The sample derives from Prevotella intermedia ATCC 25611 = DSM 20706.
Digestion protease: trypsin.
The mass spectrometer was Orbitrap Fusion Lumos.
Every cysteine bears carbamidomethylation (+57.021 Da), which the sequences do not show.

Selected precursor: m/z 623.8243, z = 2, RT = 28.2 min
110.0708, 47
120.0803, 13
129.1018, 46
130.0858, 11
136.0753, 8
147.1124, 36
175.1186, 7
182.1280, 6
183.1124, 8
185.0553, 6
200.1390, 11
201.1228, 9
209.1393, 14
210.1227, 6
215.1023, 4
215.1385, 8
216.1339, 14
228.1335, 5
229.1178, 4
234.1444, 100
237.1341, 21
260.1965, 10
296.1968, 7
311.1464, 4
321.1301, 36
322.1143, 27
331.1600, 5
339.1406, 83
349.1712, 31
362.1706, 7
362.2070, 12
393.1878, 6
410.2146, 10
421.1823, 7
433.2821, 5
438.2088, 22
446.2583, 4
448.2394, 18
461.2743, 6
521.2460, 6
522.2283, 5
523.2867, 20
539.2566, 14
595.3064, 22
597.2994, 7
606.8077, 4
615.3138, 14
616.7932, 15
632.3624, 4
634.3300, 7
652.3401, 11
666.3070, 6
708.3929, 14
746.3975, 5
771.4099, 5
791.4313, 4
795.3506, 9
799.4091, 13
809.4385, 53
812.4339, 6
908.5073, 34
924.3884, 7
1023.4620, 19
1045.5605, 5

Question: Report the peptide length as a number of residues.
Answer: It has 11 residues.

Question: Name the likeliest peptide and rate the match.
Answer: SNHVTLFVDSK, 99%

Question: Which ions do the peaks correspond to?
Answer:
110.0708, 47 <Imm-H>
120.0803, 13 <Imm-F>
129.1018, 46 <y1-H2O>
130.0858, 11 <y1-NH3>
136.0753, 8 <?>
147.1124, 36 <y1>
175.1186, 7 <?>
182.1280, 6 <?>
183.1124, 8 <int(VT-H2O)>
185.0553, 6 <b2-NH3>
200.1390, 11 <?>
201.1228, 9 <int(VT)>
209.1393, 14 <int(HV-CO)>
210.1227, 6 <?>
215.1023, 4 <int(VD)>
215.1385, 8 <int(TL)>
216.1339, 14 <y2-H2O>
228.1335, 5 <?>
229.1178, 4 <?>
234.1444, 100 <y2>
237.1341, 21 <int(HV)>
260.1965, 10 <?>
296.1968, 7 <?>
311.1464, 4 <a3>
321.1301, 36 <b3-H2O>
322.1143, 27 <b3-NH3>
331.1600, 5 <y3-H2O>
339.1406, 83 <b3>
349.1712, 31 <y3>
362.1706, 7 <int(FVD)>
362.2070, 12 <int(TLF)>
393.1878, 6 <?>
410.2146, 10 <a4>
421.1823, 7 <b4-NH3>
433.2821, 5 <?>
438.2088, 22 <b4>
446.2583, 4 <?>
448.2394, 18 <y4>
461.2743, 6 <int(VTLF)>
521.2460, 6 <b5-H2O>
522.2283, 5 <b5-NH3>
523.2867, 20 <y9++>
539.2566, 14 <b5>
595.3064, 22 <y5>
597.2994, 7 <?>
606.8077, 4 <?>
615.3138, 14 <prec-NH3++>
616.7932, 15 <?>
632.3624, 4 <?>
634.3300, 7 <b6-H2O>
652.3401, 11 <b6>
666.3070, 6 <?>
708.3929, 14 <y6>
746.3975, 5 <?>
771.4099, 5 <a7>
791.4313, 4 <y7-H2O>
795.3506, 9 <?>
799.4091, 13 <b7>
809.4385, 53 <y7>
812.4339, 6 <?>
908.5073, 34 <y8>
924.3884, 7 <?>
1023.4620, 19 <?>
1045.5605, 5 <y9>

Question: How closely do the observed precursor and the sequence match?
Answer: Against the calculated m/z of 623.8250, the error is -1.0 ppm.